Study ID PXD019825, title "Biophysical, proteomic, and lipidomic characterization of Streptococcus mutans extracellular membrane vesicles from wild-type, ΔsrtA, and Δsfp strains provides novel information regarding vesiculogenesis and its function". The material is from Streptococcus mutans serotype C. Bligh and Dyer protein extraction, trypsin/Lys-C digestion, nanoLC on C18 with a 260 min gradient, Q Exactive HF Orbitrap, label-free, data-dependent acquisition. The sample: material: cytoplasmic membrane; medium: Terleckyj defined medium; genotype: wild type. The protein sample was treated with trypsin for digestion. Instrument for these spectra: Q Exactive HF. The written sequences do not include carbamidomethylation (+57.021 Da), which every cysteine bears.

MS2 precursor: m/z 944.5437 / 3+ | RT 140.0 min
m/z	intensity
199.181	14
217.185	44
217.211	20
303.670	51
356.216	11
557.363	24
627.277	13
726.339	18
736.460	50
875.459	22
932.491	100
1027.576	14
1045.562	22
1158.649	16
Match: LLEPLGITPNQGEVLVILGSCAPLSLK
Confidence: good
Molecular formula: C128H219N31O38S
Calculated monoisotopic mass: 2830.5878 Da
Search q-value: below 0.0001
From protein: MarR family transcriptional regulator (IGS65_005945, A0AAX1K131)
Location: 26-52
Taxon: Streptococcus mutans
Stretches of unproven order: L1-E3, P4-I7, T8-V16, S20-A22, P23-K27
Matched peaks:
mz,ion
199.181,a2
356.216,b3
557.363,y5
736.460,b7
875.459,y8
932.491,y9
1045.562,y10
1158.649,y11